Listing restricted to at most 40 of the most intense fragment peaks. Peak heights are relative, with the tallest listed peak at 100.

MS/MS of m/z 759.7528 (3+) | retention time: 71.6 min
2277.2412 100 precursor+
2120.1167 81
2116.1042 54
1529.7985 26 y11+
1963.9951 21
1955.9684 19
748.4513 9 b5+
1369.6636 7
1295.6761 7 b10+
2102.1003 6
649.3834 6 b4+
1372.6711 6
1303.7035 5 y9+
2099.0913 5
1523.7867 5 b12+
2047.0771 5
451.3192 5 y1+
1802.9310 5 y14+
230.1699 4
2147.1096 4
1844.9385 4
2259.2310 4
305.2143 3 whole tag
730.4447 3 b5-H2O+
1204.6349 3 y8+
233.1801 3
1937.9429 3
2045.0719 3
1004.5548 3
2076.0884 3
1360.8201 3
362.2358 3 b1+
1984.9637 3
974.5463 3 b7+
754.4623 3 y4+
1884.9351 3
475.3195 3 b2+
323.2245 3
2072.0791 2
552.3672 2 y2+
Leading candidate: (tmtpro)-GLSSVPEVAEVETTTK(tmtpro) with a sodium ion in place of a proton (+21.982 Da) (unlocalised) (0.90)
Source protein: Microtubule-associated protein 2 (Map2, P15146)
Organism: Rattus norvegicus
Measured neutral mass: 2276.237 Da

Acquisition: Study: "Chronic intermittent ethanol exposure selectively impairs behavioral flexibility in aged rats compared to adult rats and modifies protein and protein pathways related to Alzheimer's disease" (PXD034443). Organism: Rattus norvegicus. Conditions of this sample: material: hippocampus; time: aged (70 weeks old at start); tmt mix: ethanol gavage and water gavage rats; fraction: 20. enzyme=trypsin. Measured on Q Exactive HF.